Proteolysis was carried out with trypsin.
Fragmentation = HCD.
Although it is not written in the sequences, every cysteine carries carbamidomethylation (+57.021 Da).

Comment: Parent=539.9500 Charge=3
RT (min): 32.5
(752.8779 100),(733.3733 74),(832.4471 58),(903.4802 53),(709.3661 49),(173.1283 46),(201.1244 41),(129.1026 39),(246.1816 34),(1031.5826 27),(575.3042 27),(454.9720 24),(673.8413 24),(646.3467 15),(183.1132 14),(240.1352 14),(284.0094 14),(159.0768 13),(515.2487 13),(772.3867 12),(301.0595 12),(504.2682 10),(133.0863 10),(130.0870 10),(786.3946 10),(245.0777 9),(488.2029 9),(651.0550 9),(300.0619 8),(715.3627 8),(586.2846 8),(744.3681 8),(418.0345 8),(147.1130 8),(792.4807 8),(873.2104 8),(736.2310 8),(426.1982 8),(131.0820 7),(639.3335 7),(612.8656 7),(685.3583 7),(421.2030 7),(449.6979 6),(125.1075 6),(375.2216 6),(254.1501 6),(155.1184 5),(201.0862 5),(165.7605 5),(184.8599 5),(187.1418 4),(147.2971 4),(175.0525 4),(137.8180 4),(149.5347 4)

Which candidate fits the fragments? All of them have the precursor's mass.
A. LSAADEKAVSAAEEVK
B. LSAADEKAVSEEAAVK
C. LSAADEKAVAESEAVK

The answer is A. Matched b and y ions by option: 16 for A, 13 for B and 12 for C.

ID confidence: confident
Labelled peaks: {"129.1026": "y1-18", "130.0870": "y1-17", "131.0820": "int SA-28", "147.1130": "y1", "159.0768": "int SA", "173.1283": "a2", "183.1132": "b2-18", "201.0862": "int AE", "201.1244": "b2", "245.0777": "int DE", "246.1816": "y2", "254.1501": "b3-18", "375.2216": "y3", "504.2682": "y4", "575.3042": "y5", "646.3467": "y6", "673.8413": "y13(2+)", "709.3661": "y14(2+)", "715.3627": "b7", "733.3733": "y7", "744.3681": "y15-17(2+)", "752.8779": "y15(2+)", "786.3946": "b8", "832.4471": "y8", "903.4802": "y9", "1031.5826": "y10"}